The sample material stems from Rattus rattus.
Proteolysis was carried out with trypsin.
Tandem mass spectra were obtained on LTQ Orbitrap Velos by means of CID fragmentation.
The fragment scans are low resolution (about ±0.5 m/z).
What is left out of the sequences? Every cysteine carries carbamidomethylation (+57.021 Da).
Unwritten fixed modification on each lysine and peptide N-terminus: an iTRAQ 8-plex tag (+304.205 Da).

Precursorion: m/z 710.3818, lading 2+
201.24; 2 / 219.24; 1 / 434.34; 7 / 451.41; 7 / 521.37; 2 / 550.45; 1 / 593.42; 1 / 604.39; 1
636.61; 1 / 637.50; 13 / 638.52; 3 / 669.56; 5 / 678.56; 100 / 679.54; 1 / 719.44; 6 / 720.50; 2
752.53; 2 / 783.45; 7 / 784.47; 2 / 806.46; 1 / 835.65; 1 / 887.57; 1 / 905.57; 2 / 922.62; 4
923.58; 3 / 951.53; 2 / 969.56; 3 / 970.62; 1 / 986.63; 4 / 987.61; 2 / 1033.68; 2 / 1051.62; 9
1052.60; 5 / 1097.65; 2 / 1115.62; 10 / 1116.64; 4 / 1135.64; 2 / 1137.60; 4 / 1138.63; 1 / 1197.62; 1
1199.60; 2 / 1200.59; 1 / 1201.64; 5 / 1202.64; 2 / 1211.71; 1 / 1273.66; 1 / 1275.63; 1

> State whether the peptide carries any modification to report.
Yes, oxidation on M3.

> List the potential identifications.
ESM(+15.99)DSVK (prob. 99%)

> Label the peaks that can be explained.
| m/z | ion |
|---|---|
| 637.50 | y3 |
| 783.45 | b4 |
| 451.41 | y1 |
| 986.63 | y6 |
| 638.52 | y3 isotope |
| 784.47 | b4 isotope |
| 987.61 | y6 isotope |
| 521.37 | b2 |
| 951.53 | b6-18 |
| 550.45 | y2 |